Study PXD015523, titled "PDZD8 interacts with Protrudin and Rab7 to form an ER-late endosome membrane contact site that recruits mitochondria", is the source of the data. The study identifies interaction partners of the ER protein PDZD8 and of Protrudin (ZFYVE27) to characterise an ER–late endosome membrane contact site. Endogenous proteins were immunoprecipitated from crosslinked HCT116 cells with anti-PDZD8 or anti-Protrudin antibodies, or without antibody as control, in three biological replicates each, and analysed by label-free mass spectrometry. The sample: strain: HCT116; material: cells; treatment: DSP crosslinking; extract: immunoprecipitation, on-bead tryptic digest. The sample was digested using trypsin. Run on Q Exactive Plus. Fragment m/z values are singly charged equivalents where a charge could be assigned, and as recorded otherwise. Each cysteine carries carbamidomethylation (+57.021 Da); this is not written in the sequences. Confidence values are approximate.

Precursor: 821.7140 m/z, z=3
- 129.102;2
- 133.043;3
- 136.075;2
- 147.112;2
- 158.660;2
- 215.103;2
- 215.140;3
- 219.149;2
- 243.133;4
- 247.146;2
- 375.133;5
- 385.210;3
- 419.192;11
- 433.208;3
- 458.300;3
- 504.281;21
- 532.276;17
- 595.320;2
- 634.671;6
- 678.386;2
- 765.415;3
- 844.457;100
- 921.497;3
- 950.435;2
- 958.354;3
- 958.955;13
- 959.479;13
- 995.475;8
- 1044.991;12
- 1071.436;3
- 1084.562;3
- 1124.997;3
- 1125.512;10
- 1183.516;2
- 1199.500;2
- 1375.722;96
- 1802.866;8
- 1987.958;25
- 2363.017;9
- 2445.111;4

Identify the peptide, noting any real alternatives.
VDCTANTNTCNKYGVSGYPTLK
Confidence: 99%
Alternatives: none close

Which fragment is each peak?
129.10 is y1-H2O | 133.04 is imm. C(cam) | 136.08 is imm. Y | 147.11 is y1 | 215.10 is b2 | 375.13 is b3 | 419.19 is int GYPT | 458.30 is y4 | 678.39 is y6 | 765.42 is y7 | 921.50 is y9 | 950.44 is y17-NH3(2+) | 958.96 is y17(2+) | 1044.99 is y19(2+) | 1084.56 is y10 | 1802.87 is y16 | 1987.96 is y18